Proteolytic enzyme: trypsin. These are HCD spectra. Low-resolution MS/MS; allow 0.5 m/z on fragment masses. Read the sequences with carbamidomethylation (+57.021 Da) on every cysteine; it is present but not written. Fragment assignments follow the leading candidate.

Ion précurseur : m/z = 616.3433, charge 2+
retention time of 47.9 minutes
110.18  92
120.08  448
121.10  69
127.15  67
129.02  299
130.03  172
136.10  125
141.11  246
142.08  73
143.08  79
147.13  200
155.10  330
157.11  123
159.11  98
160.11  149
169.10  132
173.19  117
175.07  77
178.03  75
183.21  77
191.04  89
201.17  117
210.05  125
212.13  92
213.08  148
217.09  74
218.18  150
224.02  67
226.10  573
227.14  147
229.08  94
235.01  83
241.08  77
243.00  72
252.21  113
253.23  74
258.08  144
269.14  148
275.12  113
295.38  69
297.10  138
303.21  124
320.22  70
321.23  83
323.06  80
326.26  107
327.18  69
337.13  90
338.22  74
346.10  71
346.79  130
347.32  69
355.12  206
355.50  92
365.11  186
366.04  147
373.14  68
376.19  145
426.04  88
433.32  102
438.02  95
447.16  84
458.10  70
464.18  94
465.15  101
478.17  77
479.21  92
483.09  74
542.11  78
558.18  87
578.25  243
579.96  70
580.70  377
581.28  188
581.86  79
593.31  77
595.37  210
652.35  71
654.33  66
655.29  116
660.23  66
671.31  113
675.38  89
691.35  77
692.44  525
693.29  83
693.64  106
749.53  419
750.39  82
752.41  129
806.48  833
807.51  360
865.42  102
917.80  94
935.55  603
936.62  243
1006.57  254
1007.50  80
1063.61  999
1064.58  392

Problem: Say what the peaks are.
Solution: 229.08 is y2 +PL, 595.37 is y5 +PLR, 692.44 is y6 +P, 346.79 is y6 2+, 749.53 is y7 +G, 806.48 is y8 +G, 935.55 is y9 +E, 1006.57 is y10 +A, 1063.61 is y11 +G, 580.70 is y12 2+ +P, 169.10 is b2 +AP, 226.10 is b3 +G, 297.10 is b4 +A, 483.09 is b6 +EG, 675.38 is y6-NH3, 465.15 is b6-H2O, 141.11 is a2, 269.14 is a4, 693.29 is y6 isotope, 750.39 is y7 isotope, 807.51 is y8 isotope, 936.62 is y9 isotope, 1007.50 is y10 isotope, 1064.58 is y11 isotope

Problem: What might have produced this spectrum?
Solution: APGAEGGPPLRPL (confidence 0.99)

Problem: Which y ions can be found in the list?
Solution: y2, y5, y6, y7, y8, y9, y10, y11 and y12.

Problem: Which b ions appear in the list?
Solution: b2, b3, b4 and b6.

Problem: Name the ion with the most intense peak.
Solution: The identity of the m/z 1063.61 peak is y11: the last 11 residues (GAEGGPPLRPL), charge 1+.

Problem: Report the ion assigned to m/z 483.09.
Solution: For m/z 483.09, the assignment is b6: the first 6 residues (APGAEG), charge 1+.